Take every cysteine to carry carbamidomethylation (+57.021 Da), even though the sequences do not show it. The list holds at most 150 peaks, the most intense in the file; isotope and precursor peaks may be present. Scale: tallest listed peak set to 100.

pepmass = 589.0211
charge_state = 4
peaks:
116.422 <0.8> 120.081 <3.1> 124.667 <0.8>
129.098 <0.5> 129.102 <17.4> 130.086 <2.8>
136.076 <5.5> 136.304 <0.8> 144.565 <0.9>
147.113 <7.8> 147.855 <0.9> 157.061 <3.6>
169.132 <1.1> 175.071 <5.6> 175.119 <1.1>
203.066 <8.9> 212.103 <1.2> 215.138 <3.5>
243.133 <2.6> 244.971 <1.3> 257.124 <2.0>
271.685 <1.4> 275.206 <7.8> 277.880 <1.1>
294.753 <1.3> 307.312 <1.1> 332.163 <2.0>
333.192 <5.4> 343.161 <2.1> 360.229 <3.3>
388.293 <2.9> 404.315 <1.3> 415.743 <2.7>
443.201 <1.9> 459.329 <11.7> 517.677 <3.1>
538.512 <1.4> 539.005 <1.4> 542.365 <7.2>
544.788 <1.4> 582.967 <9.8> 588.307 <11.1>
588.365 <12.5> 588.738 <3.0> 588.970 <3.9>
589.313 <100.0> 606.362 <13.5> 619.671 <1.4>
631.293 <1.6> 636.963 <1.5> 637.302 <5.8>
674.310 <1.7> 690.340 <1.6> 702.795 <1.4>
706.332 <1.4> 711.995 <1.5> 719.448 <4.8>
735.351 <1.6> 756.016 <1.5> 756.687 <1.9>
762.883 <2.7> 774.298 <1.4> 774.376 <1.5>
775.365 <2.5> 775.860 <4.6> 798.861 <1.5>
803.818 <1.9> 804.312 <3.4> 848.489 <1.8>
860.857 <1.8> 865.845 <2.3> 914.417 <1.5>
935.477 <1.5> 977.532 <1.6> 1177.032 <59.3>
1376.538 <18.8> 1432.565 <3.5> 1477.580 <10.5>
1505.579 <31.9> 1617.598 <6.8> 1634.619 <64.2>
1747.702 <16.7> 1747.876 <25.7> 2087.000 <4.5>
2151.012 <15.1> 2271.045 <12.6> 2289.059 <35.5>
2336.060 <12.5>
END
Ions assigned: 129.102 y1-H2O, 130.086 y1-NH3, 136.076 immonium Y, 147.113 y1, 175.071 a2, 203.066 b2, 215.138 int. TL, 243.133 int. EL, 275.206 y2, 332.163 int. LM[Oxidation]A, 360.229 y6 2+, 388.293 y3, 415.743 y7-H2O 2+, 459.329 y4, 542.365 y5-CH4SO, 544.788 y9-NH3 2+, 606.362 y5, 719.448 y6, 756.016 y18 3+, 848.489 y7, 977.532 y8, 1177.032 p 2+, 1376.538 b11, 1477.580 a12, 1505.579 b12, 1617.598 b13-NH3, 1634.619 b13, 1747.702 b14, 2087.000 y17-CH4SO, 2151.012 y17
Top hit: SDLEMQYETLQEELM[Oxidation]ALKK, carrying a calcium ion in place of two protons (+37.947 Da) at an undetermined site, probability 0.90
Organism: Homo sapiens

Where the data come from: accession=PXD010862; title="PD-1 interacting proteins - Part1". The sample was prepared from Mus musculus. The sample: material: CD4+ effector T cells; extract: Strep-Tactin affinity purification of PD-1 complexes. Digestion protease: trypsin. Instrument of acquisition: Orbitrap Fusion Lumos. Peaks come from MaxQuant's processed lists, in which most multiply charged fragments are given as 1+.